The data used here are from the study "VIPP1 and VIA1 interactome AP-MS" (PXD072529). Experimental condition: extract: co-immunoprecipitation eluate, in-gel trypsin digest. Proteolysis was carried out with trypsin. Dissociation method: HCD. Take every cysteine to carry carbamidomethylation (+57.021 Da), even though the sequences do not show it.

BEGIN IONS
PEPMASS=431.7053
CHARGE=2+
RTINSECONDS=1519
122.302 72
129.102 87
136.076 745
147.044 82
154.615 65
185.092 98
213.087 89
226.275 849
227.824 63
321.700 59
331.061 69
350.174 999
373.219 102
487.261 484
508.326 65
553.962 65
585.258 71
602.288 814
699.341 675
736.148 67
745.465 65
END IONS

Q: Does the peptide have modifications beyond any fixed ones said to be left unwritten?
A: Nope.

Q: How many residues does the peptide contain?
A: It contains 7 residues.

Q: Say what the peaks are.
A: 136.076 Y immonium; 185.092 int PD-CO; 213.087 int PD; 350.174 y6++; 373.219 y3+; 487.261 y4+; 585.258 y5-NH3+; 602.288 y5+; 699.341 y6+

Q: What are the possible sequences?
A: YPDNTPR, probability 0.99

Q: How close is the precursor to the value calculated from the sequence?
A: Calculated m/z: 431.7063; error: -2.4 ppm.